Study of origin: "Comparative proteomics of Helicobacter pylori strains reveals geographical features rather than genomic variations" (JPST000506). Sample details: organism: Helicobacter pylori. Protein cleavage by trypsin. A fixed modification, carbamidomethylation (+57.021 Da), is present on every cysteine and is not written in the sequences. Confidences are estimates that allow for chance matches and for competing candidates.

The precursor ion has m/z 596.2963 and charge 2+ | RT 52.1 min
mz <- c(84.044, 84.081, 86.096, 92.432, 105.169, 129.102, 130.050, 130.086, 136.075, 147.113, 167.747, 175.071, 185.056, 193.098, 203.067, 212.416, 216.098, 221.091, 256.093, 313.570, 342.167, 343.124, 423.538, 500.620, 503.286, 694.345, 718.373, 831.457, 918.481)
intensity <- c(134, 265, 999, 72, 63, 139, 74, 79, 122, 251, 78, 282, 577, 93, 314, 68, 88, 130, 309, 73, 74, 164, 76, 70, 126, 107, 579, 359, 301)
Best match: DSASISQNLEK (99%)
PTMs: none
Mass error: +0.1 ppm
Measured neutral mass: 1190.578 Da
Order not shown by the fragments: D1-S2, S6-Q7, N8-E10
Fragment ions:
imm. L/I 86.10
y6 718.37
b2-18 185.06
y7 831.46
b2 203.07
b3-18 256.09
y8 918.48
a2 175.07
imm. K-17 84.08
y1 147.11
b4-18 343.12
y1-18 129.10
imm. E-18 84.04
y4 503.29
internal-SQ 216.10
y1-17 130.09